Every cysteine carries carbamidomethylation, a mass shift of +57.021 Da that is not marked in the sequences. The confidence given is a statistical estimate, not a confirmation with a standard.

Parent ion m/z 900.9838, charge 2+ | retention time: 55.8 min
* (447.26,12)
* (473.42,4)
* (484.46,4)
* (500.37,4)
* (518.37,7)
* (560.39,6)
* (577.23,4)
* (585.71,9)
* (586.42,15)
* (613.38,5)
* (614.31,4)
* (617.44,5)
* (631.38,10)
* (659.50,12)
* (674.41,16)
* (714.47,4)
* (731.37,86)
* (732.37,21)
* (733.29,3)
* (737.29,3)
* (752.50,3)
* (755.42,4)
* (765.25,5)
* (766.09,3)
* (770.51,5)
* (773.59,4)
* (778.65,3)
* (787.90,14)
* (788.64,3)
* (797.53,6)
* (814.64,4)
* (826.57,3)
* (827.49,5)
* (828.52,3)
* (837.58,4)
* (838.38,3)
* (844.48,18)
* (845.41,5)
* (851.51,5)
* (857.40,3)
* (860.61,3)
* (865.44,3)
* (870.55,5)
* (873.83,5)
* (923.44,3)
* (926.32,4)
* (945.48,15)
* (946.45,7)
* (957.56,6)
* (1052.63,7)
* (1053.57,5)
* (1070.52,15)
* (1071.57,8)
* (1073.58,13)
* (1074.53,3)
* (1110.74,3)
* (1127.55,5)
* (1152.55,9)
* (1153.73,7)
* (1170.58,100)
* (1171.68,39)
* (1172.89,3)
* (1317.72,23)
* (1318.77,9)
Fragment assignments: 447.26: y4, 560.39: y5, 617.44: y6, 674.41: y7, 731.37: y8, 844.48: y9, 945.48: y10, 473.42: y10++, 1073.58: y11, 1170.58: y12, 585.71: y12++, 1317.72: y13, 659.50: y13++, 752.50: y15++, 787.90: y16++, 631.38: b6, 957.56: b9, 1070.52: b10, 1127.55: b11, 714.47: y8-NH3, 827.49: y9-NH3, 1152.55: y12-H2O, 613.38: b6-H2O, 1052.63: b10-H2O, 732.37: y8 iso1, 845.41: y9 iso1, 946.45: y10 iso1, 1071.57: b10 iso1, 1074.53: y11 iso1, 1153.73: y12-H2O iso1, 1171.68: y12 iso1, 1318.77: y13 iso1
Putative IDs:
* LLAGEFPQTIGGGIGQSR - 0.99
Modified residues: none | Calculated mass: 1799.9530 Da | Mass error: +0.0 ppm | Intensity explained: 79% | Cleavages seen: 12 of 17 | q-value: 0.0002 | Protein: Asparagine synthetase a (TCDM_01307, V5BZ97) | Location: 301-318 | Taxon: Trypanosoma cruzi | Neutral mass: 1799.953 Da

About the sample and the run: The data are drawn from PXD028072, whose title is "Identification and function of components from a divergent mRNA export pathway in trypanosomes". Biological source: Trypanosoma cruzi Dm28c. Sample details: strain: Dm28c; genotype: wild type. The peptides come from proteins digested with trypsin. The instrument used was LTQ Orbitrap XL ETD. The fragment scans are low resolution (about ±0.5 m/z).